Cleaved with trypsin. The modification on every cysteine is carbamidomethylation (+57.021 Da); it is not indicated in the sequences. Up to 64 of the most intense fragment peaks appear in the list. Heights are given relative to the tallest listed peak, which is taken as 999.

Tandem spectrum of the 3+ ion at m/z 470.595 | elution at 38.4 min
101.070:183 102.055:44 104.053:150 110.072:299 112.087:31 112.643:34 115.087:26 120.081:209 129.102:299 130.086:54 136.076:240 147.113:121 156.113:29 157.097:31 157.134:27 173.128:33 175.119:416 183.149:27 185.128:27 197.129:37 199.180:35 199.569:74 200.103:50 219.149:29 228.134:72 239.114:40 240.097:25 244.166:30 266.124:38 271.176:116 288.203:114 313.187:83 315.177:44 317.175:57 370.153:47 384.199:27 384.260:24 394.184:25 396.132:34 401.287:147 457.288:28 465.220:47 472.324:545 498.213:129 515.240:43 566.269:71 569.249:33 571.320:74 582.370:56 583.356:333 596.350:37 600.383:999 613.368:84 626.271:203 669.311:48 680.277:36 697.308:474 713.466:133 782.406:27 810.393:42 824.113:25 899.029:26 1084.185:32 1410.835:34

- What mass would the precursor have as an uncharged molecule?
  1408.763 Da, i.e. (m/z − 1.00728) × 3.

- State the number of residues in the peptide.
  A total of 12 residues.

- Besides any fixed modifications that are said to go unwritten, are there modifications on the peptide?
  None.

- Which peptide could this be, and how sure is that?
  MTHQQAIQAIIR [high, 99%]

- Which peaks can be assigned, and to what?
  {"175.119": "y1+", "288.203": "y2+", "401.287": "y3+", "472.324": "y4+", "600.383": "y5+", "713.466": "y6+", "370.153": "b3+", "498.213": "b4+", "626.271": "b5+", "697.308": "b6+", "810.393": "b7+", "271.176": "y2-NH3+", "384.260": "y3-NH3+", "583.356": "y5-NH3+", "680.277": "b6-NH3+", "669.311": "a6+", "157.134": "internal-AI-CO", "185.128": "internal-AI", "200.103": "internal-QA", "239.114": "internal-TH", "266.124": "internal-HQ", "313.187": "internal-QAI", "394.184": "internal-HQQ", "465.220": "internal-HQQA", "101.070": "immonium Q", "104.053": "immonium M", "110.072": "immonium H", "112.087": "immonium R-NH3"}

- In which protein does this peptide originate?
  Putative lim domain (A0A3Q0KQT0), residues 63 to 74.

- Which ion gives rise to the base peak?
  The peak at m/z 600.383 is y5+: the last 5 residues (QAIIR), charge 1+.

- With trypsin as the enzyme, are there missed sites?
  No site was missed.